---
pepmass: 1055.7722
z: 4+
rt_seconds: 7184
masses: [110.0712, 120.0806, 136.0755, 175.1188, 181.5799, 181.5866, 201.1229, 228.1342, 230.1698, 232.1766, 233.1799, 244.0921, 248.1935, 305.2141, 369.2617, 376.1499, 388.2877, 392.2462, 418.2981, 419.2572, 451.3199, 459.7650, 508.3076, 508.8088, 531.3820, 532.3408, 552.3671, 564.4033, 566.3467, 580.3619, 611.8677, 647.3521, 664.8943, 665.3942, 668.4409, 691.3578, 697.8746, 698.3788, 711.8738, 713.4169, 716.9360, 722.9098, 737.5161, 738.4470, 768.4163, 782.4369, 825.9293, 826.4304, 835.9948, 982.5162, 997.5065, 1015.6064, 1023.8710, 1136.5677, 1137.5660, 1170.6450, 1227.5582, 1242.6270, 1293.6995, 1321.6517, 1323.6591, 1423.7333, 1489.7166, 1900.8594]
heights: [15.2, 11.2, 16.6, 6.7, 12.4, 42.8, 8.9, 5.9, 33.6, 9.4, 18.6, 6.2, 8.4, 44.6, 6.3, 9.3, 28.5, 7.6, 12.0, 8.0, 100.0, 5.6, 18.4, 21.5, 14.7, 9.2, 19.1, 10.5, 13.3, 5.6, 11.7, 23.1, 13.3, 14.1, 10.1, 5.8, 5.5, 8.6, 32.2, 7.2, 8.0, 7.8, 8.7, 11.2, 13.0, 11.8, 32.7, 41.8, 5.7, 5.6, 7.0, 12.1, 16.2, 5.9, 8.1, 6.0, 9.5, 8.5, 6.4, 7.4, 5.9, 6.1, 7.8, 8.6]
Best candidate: [TMTpro]-K[TMTpro]YDYDEIDLNDDDDDIIDNK[TMTpro]S[Phospho]FDK[TMTpro] (90%)
Modified residues: a TMTpro tag on the N-terminus, a TMTpro tag on K1, a TMTpro tag on K20, phosphorylation on S21 and a TMTpro tag on K24
Chemical formula: C157[13C]28H284N33[15N]8O67P
Bonds covered: 9 of 23
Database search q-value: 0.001
Residues whose order the peaks leave open: Y2-D3, Y4-D5, L9-S21
What each peak is: 451.3199 y1 | 566.3467 y2 | 713.4169 y3 | 737.5161 b1 | 369.2617 b1(2+) | 1015.6064 b3 | 508.3076 b3(2+) | 1293.6995 b5 | 647.3521 b5(2+) | 711.8738 b6(2+) | 768.4163 b7(2+) | 825.9293 b8(2+) | 782.4369 y4-H3PO4 | 664.8943 y6-H3PO4(2+) | 120.0806 immonium F | 136.0755 immonium Y | 305.2141 cleaved tag | 508.8088 b3(2+) 13C | 665.3942 y6-H3PO4(2+) 13C | 826.4304 b8(2+) 13C

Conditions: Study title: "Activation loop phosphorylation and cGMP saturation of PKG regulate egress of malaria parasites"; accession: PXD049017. The sample was obtained from Plasmodium falciparum 3D7. Sample details: strain: 3D7; material: schizonts; treatment: compound 2 for 2 h then washout for 15 min; extract: phosphopeptides (SMOAC TiO2 and Fe-NTA), high pH reversed-phase fraction; tmt mix: PKG-GFP control, pkg T695A and pkg T695E lines (rapamycin treated), 3 biological x 2 technical replicates; fraction: 4. The digestion used trypsin. These are HCD spectra acquired on Orbitrap Eclipse.